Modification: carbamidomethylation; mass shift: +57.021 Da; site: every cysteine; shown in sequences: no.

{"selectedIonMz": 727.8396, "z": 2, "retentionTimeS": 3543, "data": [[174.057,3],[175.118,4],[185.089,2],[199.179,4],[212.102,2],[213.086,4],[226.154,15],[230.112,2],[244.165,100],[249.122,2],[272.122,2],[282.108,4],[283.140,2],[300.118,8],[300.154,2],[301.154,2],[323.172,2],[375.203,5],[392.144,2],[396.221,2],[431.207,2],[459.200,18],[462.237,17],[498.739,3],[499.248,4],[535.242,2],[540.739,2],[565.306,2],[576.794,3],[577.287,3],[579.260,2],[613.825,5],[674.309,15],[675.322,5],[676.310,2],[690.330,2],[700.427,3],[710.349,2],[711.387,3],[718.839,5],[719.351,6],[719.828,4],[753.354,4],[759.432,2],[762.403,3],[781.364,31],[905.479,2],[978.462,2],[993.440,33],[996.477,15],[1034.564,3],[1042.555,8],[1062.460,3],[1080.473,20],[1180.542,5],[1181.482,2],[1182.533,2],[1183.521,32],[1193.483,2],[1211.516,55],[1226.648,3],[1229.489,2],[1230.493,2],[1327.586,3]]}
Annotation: b1 at 174.057 | internal PD-CO at 185.089 | internal PD at 213.086 | y2-H2O at 226.154 | y2 at 244.165 | internal PDS-H2O at 282.108 | internal PDS at 300.118 | internal PPQ at 323.172 | y3 at 375.203 | a3 at 431.207 | b3 at 459.200 | y4 at 462.237 | y9^2 at 498.739 | b9^2 at 540.739 | y10^2 at 576.794 | y6 at 674.309 | parent-H2O^2 at 718.839 | b6 at 781.364 | y9-H2O at 978.462 | b8 at 993.440 | y9 at 996.477 | b9-H2O at 1062.460 | b9 at 1080.473 | a10 at 1183.521 | b10 at 1211.516
Putative peptide: (+42.01)-MERPPQPDSMPK, firm, 99%
Elemental formula: C61H99N17O20S2; Precursor mass error: -3.2 ppm; Matched intensity: 78%; Backbone bonds with an ion: 7 of 11; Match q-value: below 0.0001; Protein match: Heme oxygenase (Hmox1, G3IAI6); Precursor neutral mass: 1453.665 Da

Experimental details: Derived from Cricetulus griseus. Sample details: strain: CHO-K1 (monoclonal antibody producing); material: cells; medium: SFM-II; treatment: temperature shift to 31 °C. The proteins had been digested by trypsin. Mass spectrometer: Orbitrap Eclipse. Fragmentation method: HCD.